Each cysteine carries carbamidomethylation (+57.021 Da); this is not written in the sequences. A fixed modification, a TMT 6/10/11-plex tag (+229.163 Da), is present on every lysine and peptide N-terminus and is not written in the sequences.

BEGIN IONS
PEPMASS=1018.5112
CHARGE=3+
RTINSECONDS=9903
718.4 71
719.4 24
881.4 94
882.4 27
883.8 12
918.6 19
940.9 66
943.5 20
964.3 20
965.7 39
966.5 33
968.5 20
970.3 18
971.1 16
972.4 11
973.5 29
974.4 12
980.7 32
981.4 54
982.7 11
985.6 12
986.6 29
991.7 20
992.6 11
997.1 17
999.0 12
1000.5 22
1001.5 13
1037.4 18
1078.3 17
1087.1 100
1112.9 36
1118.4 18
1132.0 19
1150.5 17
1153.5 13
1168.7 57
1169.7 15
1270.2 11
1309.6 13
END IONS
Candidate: YFAGNLASGGAAGATS[Formyl]LCFVYPLDFAR (prob. 20%); alternatively YFAGNLASGGAAGAT[Formyl]SLCFVYPLDFAR (prob. 15%); alternatively other (prob. 65%)
These differ only in where the modification sits.
Measured neutral mass: 3052.512 Da
What each peak is for the first candidate: 718.4 = y6 | 881.4 = y7 | 882.4 = y7 13C | 972.4 = y18^2 | 980.7 = y8 | 1037.4 = b19^2 | 1078.3 = b20-H2O^2 | 1087.1 = b20^2 | 1168.7 = b21^2 | 1309.6 = b12

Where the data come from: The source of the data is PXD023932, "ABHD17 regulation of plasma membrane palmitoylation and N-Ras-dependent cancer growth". Origin (species): Homo sapiens. The sample: strain: OCI-AML3; material: cells. Enzymatic digestion was performed using trypsin. Fragmentation technique: CID. Expect fragment mass errors of up to 0.5 m/z.